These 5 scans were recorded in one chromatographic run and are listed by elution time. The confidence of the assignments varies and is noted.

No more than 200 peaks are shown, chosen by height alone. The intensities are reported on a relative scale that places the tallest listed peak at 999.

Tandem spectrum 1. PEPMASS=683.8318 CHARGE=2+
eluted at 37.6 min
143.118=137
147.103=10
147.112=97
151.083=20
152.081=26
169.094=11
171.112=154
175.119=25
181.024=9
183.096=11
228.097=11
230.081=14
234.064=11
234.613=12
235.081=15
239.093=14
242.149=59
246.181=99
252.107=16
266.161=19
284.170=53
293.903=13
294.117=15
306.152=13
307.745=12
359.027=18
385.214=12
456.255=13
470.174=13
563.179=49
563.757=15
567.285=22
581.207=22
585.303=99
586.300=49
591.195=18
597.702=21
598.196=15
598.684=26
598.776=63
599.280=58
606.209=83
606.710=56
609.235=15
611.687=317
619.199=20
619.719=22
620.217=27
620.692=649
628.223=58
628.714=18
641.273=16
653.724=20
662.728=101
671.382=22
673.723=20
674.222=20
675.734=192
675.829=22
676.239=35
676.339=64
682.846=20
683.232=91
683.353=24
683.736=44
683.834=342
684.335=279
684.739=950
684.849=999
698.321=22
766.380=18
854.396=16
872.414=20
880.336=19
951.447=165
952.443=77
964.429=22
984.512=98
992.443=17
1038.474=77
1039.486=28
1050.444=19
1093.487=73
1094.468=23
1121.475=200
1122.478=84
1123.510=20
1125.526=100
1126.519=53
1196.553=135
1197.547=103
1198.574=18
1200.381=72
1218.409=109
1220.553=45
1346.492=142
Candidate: AVASSPAANNSEVK + a sodium ion in place of a proton (+21.982 Da) (site open)
Confidence: 90%
Could also be: -
Precursor neutral mass: 1365.649 Da
Peak identities:
| m/z | ion |
|---|---|
| 143.118 | a2 |
| 147.112 | y1 |
| 171.112 | b2 |
| 242.149 | b3 |
| 246.181 | y2 |
| 598.776 | y12^2 |
| 599.280 | y12^2+i |
| 683.834 | parent^2 |
| 684.335 | parent^2+i |
| 854.396 | y8 |
| 951.447 | y9 |
| 952.443 | y9+i |
| 1038.474 | y10 |
| 1039.486 | y10+i |
| 1093.487 | a12 |
| 1121.475 | b12 |
| 1122.478 | b12+i |
| 1125.526 | y11 |
| 1196.553 | y12 |
| 1197.547 | y12+i |
| 1220.553 | b13 |

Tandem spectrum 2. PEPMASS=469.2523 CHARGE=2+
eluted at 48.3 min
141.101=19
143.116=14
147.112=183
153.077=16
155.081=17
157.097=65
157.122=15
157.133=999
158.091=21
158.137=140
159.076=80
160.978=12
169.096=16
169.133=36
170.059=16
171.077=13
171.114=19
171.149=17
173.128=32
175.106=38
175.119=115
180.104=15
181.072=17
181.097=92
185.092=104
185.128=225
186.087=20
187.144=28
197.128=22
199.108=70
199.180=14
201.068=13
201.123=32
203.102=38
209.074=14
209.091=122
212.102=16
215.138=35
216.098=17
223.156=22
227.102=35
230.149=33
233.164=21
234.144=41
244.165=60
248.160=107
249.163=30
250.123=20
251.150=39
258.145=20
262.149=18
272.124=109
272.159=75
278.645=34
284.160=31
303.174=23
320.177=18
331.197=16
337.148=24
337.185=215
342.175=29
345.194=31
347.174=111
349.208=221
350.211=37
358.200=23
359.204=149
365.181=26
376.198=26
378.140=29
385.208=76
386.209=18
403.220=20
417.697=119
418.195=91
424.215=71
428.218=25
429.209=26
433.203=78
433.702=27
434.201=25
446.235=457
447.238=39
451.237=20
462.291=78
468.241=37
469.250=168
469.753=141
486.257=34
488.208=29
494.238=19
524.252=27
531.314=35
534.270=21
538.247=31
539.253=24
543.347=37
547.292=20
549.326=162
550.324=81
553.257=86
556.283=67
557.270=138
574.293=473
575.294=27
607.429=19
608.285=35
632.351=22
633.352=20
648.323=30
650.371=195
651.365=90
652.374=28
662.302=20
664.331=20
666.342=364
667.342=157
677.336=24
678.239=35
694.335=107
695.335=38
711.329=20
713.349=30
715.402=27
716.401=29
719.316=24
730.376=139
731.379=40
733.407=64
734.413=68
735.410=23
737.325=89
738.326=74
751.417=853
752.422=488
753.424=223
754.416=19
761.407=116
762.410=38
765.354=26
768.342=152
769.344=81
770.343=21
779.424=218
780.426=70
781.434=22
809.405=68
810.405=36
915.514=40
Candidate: SAILEASPK + a sodium ion in place of a proton (+21.982 Da) (site open)
Confidence: 90%
Could also be: -
Precursor neutral mass: 936.490 Da
Peak identities:
| m/z | ion |
|---|---|
| 147.112 | y1 |
| 159.076 | b2 |
| 244.165 | y2 |
| 272.159 | b3 |
| 331.197 | y3 |
| 385.208 | y4-NH3 |
| 386.209 | y4-NH3+i |
| 469.250 | parent^2 |
| 469.753 | parent^2+i |
| 553.257 | y5 |
| 666.342 | y6 |
| 667.342 | y6+i |
| 694.335 | b7 |
| 695.335 | b7+i |
| 761.407 | y7-H2O |
| 762.410 | y7-H2O+i |
| 779.424 | y7 |
| 780.426 | y7+i |
| 781.434 | y7+2i |

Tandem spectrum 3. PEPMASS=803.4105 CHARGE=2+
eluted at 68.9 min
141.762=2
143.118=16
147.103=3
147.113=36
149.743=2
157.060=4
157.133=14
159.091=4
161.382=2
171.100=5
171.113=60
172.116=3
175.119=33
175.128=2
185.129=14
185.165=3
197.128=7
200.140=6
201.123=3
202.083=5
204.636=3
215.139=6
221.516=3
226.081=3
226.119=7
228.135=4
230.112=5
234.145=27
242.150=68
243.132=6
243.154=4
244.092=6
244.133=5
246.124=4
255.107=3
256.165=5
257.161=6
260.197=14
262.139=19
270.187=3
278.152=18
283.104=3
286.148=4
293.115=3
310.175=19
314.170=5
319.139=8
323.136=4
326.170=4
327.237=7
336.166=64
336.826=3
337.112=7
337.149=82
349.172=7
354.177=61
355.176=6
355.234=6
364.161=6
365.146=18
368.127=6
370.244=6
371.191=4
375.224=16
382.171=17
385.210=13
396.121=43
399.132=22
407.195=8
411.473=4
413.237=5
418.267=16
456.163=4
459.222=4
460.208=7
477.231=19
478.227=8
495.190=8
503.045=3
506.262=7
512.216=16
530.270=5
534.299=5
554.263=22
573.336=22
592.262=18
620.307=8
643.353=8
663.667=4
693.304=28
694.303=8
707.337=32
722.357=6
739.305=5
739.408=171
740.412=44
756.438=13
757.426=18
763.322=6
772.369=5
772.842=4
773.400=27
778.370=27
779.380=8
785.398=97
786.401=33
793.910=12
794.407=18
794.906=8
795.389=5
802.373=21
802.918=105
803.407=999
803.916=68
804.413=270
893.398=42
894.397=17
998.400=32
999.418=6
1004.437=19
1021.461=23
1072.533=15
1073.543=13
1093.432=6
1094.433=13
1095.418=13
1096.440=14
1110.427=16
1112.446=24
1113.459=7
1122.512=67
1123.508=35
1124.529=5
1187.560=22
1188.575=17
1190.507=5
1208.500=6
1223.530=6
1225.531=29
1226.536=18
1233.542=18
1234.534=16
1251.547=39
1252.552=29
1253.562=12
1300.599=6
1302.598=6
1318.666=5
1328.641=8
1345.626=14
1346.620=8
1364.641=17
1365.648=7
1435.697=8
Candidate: REPFLLSGGDDGTLK with an M+1 precursor
Confidence: 90%
Could also be: -
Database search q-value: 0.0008
Precursor neutral mass: 1604.806 Da (M+1 peak)
Peak identities:
| m/z | ion |
|---|---|
| 147.113 | y1 |
| 260.197 | y2 |
| 286.148 | b2 |
| 413.237 | b7-H2O^2 |
| 418.267 | y4 |
| 530.270 | b4 |
| 643.353 | b5 |
| 739.408 | b6-NH3 |
| 740.412 | b6-NH3+i |
| 756.438 | b6 |
| 793.910 | parent-H2O^2 |
| 794.407 | parent-NH3^2 |
| 794.906 | parent-NH3^2+i |
| 802.918 | parent^2 |
| 1072.533 | b10 |
| 1073.543 | b10+i |
| 1187.560 | b11 |
| 1345.626 | b13 |
| 1346.620 | b13+i |

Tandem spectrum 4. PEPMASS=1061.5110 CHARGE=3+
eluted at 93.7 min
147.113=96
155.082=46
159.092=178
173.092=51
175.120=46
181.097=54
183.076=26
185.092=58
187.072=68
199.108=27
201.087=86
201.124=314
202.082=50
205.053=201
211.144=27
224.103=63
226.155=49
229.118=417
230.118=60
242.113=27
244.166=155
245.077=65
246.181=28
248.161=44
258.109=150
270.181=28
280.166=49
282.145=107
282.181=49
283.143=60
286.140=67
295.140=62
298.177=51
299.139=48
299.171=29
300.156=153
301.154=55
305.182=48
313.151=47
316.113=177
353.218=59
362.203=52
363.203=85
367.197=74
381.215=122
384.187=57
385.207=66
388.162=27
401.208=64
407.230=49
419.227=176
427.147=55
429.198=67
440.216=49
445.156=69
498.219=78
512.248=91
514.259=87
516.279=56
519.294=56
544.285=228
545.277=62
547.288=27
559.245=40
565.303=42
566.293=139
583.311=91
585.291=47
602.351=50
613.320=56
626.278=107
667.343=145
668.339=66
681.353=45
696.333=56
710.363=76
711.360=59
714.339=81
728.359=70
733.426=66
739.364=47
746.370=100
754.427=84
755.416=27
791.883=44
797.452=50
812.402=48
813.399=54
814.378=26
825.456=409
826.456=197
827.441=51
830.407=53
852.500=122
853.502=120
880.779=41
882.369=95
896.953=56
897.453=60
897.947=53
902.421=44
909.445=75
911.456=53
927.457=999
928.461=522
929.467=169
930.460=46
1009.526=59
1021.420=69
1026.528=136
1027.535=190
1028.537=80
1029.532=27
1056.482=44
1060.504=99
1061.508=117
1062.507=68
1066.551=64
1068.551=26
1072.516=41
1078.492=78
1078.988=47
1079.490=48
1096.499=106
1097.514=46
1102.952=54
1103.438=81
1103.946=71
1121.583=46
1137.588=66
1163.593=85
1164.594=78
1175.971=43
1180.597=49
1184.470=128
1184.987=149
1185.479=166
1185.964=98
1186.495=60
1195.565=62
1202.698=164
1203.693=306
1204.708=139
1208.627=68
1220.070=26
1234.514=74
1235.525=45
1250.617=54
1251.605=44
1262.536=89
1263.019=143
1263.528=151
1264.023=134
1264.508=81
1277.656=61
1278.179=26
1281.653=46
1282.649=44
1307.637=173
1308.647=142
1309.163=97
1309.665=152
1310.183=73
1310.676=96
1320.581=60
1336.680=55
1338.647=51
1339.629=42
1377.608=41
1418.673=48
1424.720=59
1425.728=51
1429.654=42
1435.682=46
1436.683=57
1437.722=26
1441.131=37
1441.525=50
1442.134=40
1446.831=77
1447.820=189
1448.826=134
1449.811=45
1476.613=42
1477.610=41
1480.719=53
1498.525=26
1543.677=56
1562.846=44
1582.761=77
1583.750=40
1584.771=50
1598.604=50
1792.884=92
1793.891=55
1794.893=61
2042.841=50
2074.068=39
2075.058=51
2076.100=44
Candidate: ISRVEAEDVGVYYCAN[+0.9840]LQELPYTFGGGTK with an M+2 precursor
Confidence: 70%
Could also be: ISRVEAEDVGVYYCANLQ[+0.9840]ELPYTFGGGTK with an M+2 precursor, 20%; something unlisted, 10%
Precursor neutral mass: 3181.511 Da (M+2 peak)
Peak identities (first sequence):
| m/z | ion |
|---|---|
| 147.113 | y1 |
| 173.092 | y4-NH3^2 |
| 201.124 | b2 |
| 248.161 | y2 |
| 282.145 | int(VEA-H2O) |
| 300.156 | int(VEA) |
| 305.182 | y3 |
| 316.113 | int(AED) |
| 362.203 | y4 |
| 419.227 | y5 |
| 429.198 | int(VEAE) |
| 445.156 | int(EAED) |
| 566.293 | y6 |
| 585.291 | y11^2 |
| 667.343 | y7 |
| 812.402 | y8-H2O |
| 813.399 | y8-H2O+i |
| 830.407 | y8 |
| 909.445 | y9-H2O |
| 927.457 | y9 |
| 928.461 | y9+i |
| 929.467 | y9+2i |
| 1137.588 | b11-H2O |

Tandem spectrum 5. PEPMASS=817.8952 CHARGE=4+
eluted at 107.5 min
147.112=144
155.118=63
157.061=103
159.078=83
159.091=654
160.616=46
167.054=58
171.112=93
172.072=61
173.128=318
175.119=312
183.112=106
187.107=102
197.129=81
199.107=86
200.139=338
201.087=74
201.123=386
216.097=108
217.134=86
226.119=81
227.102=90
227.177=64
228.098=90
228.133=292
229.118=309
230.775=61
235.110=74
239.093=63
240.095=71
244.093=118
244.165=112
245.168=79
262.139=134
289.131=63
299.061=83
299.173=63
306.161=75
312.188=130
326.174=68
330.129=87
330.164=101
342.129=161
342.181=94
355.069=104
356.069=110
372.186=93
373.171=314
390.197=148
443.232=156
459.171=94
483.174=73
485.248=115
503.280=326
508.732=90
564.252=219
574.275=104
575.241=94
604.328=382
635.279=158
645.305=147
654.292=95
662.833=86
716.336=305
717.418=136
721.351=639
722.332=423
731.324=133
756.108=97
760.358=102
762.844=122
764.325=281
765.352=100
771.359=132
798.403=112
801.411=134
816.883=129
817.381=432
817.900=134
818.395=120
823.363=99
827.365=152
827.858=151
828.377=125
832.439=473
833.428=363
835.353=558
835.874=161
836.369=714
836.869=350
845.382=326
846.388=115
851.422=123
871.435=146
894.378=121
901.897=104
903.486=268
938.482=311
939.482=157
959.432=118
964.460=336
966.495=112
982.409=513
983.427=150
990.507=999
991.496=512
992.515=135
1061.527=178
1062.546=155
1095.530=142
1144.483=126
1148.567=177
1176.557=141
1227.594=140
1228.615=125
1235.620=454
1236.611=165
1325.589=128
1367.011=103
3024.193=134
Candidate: TPLMMAAENGQTNTVEMLVSSASADLTLQDK with an M+2 precursor
Confidence: 60%
Could also be: TPLMMAAENGQTN[+0.9840]TVEMLVSSASADLTLQDK with an M+1 precursor, 30%; TPLMMAAENGQ[+0.9840]TNTVEMLVSSASADLTLQDK with an M+1 precursor, 5%
Precursor neutral mass: 3267.552 Da (M+2 peak)
Peak identities (first sequence):
| m/z | ion |
|---|---|
| 147.112 | y1 |
| 171.112 | a2 |
| 199.107 | b2 |
| 262.139 | y2 |
| 312.188 | b3 |
| 330.164 | int(TVE) |
| 342.181 | int(PLM) |
| 372.186 | y3-H2O |
| 373.171 | y3-NH3 |
| 390.197 | y3 |
| 443.232 | b4 |
| 503.280 | y4 |
| 574.275 | b5 |
| 604.328 | y5 |
| 645.305 | b6 |
| 716.336 | b7 |
| 717.418 | y6 |
| 827.365 | b8-H2O |
| 832.439 | y7 |
| 845.382 | b8 |
| 846.388 | b8+i |
| 903.486 | y8 |
| 959.432 | b9 |
| 990.507 | y9 |
| 1061.527 | y10 |
| 1148.567 | y11 |
| 1235.620 | y12 |

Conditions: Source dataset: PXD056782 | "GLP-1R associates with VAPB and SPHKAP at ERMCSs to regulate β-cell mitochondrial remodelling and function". Taxon: Rattus norvegicus. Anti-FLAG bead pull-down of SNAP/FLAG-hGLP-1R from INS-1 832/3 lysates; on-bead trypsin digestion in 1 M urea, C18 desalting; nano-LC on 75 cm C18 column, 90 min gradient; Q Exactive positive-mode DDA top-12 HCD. Proteins were digested with trypsin. Fragmentation was carried out by HCD, with Q Exactive as the instrument.